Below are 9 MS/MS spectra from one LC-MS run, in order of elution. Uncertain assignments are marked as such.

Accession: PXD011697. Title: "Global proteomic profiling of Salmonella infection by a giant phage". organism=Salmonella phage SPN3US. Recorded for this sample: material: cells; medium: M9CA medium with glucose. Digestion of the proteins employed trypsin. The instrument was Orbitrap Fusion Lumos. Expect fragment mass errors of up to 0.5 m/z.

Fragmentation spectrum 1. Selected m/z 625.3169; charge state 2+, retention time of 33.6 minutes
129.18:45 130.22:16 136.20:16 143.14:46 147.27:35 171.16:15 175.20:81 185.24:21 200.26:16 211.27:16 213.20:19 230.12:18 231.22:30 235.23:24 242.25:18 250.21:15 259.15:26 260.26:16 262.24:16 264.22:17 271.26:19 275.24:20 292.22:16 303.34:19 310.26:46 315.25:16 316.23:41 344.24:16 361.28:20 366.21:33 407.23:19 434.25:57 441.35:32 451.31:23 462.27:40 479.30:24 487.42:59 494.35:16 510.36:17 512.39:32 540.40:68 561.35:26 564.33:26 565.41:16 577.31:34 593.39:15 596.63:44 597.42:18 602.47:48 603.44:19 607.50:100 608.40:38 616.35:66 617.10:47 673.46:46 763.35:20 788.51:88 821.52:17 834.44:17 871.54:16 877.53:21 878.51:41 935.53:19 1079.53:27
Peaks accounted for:
- a2+, 143.14
- b2+, 171.16
- y1+, 175.20
- b3-H2O+, 250.21
- y2+, 303.34
- a5+, 434.25
- b5+, 462.27
- y4+, 487.42
- y10++, 540.40
- b6+, 577.31
- y5+, 602.47
- y5+ iso1, 603.44
- parent-H2O++, 616.35
- y6+, 673.46
- b8+, 763.35
- y7+, 788.51
- b9+, 834.44
- y10+, 1079.53
Peptide candidates:
#1 GID[-18.0106]GHDADAIKR - 85%
PTMs: dehydration on D3 | Neutral mass: 1248.619 Da

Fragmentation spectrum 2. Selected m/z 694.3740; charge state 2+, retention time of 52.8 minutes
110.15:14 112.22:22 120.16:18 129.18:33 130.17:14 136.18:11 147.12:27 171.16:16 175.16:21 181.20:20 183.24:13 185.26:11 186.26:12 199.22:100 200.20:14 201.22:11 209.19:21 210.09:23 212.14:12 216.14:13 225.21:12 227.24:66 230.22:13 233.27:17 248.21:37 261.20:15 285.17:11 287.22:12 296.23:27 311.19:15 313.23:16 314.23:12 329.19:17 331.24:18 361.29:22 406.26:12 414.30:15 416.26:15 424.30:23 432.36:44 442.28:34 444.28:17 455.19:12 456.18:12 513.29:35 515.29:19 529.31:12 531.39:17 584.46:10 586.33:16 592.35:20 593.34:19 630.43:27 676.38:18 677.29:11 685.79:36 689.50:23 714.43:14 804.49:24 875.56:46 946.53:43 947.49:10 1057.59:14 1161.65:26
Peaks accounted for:
- a1+, 112.22
- y1-H2O+, 129.18
- y1+, 147.12
- a2+, 199.22
- b2-H2O+, 209.19
- b2+, 227.24
- y2-H2O+, 230.22
- y2+, 248.21
- b3-H2O+, 296.23
- b3+, 314.23
- y3+, 361.29
- a4+ or y4-H2O+, 414.30
- b4-H2O+, 424.30
- y4+, 432.36
- b4+, 442.28
- b5+, 513.29
- y5+, 531.39
- y6-H2O+ or b6+, 584.46
- parent-H2O++, 685.79
- y7+, 689.50
- y8+, 804.49
- y9+, 875.56
- y10+, 946.53
- y10+ iso1, 947.49
- y11-NH3+, 1057.59
- y12+, 1161.65
Peptide candidates:
#1 [+26.0157]-LSSQAADSAVAITK - 85%
PTMs: an acetaldehyde adduct on the N-terminus | Neutral mass: 1386.733 Da

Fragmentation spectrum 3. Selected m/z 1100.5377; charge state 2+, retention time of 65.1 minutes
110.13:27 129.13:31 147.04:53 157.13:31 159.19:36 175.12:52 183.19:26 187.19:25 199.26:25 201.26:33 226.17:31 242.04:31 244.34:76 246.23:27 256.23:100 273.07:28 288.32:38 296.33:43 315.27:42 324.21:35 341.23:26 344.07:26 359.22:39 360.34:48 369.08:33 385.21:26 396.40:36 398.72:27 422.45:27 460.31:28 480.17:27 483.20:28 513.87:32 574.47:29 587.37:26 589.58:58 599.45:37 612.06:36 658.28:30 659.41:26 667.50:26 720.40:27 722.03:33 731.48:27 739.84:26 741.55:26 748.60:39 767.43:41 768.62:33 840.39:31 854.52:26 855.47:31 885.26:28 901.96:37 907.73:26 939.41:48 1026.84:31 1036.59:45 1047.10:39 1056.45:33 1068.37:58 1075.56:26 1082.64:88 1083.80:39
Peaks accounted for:
- immonium H, 110.13
- a2+, 129.13
- y1+, 147.04
- b2+, 157.13
- immonium W, 159.19
- y2-H2O+, 226.17
- y2+, 244.34
- b3+, 256.23
- y3+, 315.27
- a4+, 341.23
- y6+, 767.43
- y8+, 939.41
Peptide candidates:
#1 VGVLQGTTQETFGN[+0.9840]EHWAPK - 80%
Neutral mass: 2199.061 Da

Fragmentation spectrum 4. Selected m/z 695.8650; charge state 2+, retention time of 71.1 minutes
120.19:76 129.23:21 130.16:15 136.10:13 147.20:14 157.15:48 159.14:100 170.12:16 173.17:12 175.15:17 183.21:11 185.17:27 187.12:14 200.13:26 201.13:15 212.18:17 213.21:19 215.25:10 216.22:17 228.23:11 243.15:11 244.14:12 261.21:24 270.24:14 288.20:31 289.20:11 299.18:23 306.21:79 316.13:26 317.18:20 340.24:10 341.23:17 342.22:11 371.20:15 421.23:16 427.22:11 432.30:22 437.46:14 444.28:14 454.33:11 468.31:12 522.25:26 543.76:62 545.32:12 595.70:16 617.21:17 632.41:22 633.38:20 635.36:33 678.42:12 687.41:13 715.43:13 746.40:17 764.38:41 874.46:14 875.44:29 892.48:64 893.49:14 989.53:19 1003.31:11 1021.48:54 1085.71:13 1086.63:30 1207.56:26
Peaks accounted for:
- immonium F, 120.19
- y1-H2O+, 129.23
- y1+, 147.20
- b2+, 159.14
- b3-H2O+, 288.20
- y3-H2O+, 299.18
- b3+, 306.21
- y4+, 432.30
- y10++, 543.76
- y5+, 545.32
- y6+, 632.41
- y8+, 874.46
- y10+, 1085.71
Peptide candidates:
#1 GTFPNELSLN[+0.9840]GLK - 90%
PTMs: deamidation on N10 | Neutral mass: 1389.715 Da

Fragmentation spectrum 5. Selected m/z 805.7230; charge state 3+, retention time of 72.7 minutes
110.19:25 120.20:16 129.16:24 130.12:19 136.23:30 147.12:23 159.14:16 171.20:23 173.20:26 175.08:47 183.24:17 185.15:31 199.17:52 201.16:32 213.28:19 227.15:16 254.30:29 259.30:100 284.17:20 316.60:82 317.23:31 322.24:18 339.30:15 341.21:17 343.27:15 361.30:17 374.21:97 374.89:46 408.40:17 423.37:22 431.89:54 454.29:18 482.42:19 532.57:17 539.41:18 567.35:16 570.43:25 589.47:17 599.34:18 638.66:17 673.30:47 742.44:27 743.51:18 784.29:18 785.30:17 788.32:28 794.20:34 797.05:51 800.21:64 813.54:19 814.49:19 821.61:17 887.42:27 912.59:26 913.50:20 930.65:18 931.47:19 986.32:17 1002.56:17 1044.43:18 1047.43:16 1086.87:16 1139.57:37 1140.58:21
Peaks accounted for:
- immonium Y, 136.23
- immonium W, 159.14
- y1+, 175.08
- a2+, 199.17
- b2+, 227.15
- y3++, 259.30
- b3+, 284.17
- y4++, 316.60
- y2-H2O+, 343.27
- y2+, 361.30
- y5++, 374.21
- y6++, 431.89
- y7++, 482.42
- b9++, 570.43
- y9++, 589.47
- y15+++, 673.30
- y8-NH3+, 1047.43
- b9+, 1139.57
- b9+ iso1, 1140.58
Peptide candidates:
#1 LLGDRYEYEVITTN[+0.9840]DDRWR - 98%
PTMs: deamidation on N14 | Neutral mass: 2414.147 Da

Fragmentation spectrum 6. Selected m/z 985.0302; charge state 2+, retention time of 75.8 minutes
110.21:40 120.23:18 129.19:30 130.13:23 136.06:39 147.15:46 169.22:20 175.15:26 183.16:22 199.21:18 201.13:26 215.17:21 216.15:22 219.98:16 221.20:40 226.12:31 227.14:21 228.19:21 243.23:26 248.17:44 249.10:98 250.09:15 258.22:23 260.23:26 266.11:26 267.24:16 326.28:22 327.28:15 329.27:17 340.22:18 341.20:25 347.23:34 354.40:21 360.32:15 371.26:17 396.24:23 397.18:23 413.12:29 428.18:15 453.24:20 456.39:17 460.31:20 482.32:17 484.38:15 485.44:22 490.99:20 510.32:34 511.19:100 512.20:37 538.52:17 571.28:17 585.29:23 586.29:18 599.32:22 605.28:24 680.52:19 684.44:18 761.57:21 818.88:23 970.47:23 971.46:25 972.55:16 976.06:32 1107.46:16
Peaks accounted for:
- immonium H, 110.21
- immonium F, 120.23
- y1-H2O+, 129.19
- y1+, 147.15
- b2-H2O+, 248.17
- b2-NH3+, 249.10
- y2+, 260.23
- b2+, 266.11
- y3-H2O+, 329.27
- y3+, 347.23
- b3-NH3+, 396.24
- b3+, 413.12
- y4+, 460.31
- b4-NH3+, 511.19
- b4-NH3+ iso1, 512.20
- y7+, 761.57
Peptide candidates:
#1 QHFDPQQVQVSTLLSIK at M+1 - 98%
PTMs: none | Neutral mass: 1968.046 Da (M+1 peak)

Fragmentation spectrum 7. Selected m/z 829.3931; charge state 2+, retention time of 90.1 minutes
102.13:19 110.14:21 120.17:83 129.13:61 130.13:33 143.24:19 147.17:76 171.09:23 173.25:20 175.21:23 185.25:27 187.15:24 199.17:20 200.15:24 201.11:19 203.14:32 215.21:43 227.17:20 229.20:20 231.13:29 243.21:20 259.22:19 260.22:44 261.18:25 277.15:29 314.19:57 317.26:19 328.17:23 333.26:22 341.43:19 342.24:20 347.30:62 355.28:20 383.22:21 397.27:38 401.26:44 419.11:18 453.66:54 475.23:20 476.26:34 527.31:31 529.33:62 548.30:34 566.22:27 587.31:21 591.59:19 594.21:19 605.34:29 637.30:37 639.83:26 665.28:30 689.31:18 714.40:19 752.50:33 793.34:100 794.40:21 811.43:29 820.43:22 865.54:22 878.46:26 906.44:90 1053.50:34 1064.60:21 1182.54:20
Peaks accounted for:
- y1-H2O+, 129.13
- y1+, 147.17
- a2+, 203.14
- b2+, 231.13
- y2-NH3+, 243.21
- y2+, 260.22
- y3+, 347.30
- a4+, 419.11
- y4+, 476.26
- a5+, 566.22
- y5-H2O+, 587.31
- b5+, 594.21
- y5+, 605.34
- a6+, 637.30
- b6+, 665.28
- y12++, 714.40
- y6+, 752.50
- b7+, 793.34
- b7+ iso1, 794.40
- parent-H2O++, 820.43
- y7+, 865.54
- a8+, 878.46
- b8+, 906.44
- b9+, 1053.50
- y9+, 1064.60
- b10+, 1182.54
Peptide candidates:
#1 M[+15.9949]T[-18.0106]ESFAQLFEESLK - 75%
#2 M[+15.9949]TE[-18.0106]SFAQLFEESLK - 10%
Localization is not certain.
Neutral mass: 1656.772 Da

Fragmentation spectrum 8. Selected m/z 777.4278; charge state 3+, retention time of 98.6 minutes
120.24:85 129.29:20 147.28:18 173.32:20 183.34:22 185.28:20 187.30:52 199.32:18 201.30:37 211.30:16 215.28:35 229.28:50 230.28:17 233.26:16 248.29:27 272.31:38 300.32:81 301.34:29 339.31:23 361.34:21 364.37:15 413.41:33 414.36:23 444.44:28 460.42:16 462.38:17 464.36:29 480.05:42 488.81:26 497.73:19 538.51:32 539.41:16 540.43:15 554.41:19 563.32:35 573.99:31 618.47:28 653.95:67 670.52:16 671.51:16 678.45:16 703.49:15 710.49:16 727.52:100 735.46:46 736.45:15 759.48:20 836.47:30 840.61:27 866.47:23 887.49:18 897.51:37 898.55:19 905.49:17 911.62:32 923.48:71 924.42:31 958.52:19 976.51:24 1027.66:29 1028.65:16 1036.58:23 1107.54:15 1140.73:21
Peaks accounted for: no assignments
Peptide candidates: no peptide assigned
Neutral mass: 2329.262 Da

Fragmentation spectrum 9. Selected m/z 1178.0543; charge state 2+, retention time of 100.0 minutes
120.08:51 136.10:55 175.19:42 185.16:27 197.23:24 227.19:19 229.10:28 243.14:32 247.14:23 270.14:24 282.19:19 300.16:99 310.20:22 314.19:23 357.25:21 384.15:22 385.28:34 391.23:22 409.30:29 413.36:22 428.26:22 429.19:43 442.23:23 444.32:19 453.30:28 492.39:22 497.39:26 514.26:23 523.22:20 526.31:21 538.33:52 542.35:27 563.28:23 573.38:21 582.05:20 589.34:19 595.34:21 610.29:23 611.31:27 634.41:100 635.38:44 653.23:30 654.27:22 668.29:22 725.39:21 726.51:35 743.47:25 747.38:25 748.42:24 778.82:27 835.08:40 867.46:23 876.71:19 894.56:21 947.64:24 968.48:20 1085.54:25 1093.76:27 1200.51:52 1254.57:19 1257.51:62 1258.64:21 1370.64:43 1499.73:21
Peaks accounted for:
- immonium Y, 136.10
- y1+, 175.19
- b2+, 229.10
- b3-H2O+, 282.19
- b3+, 300.16
- a4+, 385.28
- y3-H2O+, 391.23
- y3+, 409.30
- b4+, 413.36
- a5+, 514.26
- y4+, 538.33
- b5+, 542.35
- y5+, 653.23
- b7-H2O+, 725.39
- b7+, 743.47
- y7+, 867.46
- b9-NH3+, 968.48
- y8+, 1085.54
- y9+, 1200.51
- y10+, 1257.51
- y10+ iso1, 1258.64
- y11+, 1370.64
- y12+, 1499.73
Peptide candidates:
#1 LDALENSLELGDW[+31.9898]TLDEYAR - 90%
PTMs: dioxidation on W13 | Neutral mass: 2354.094 Da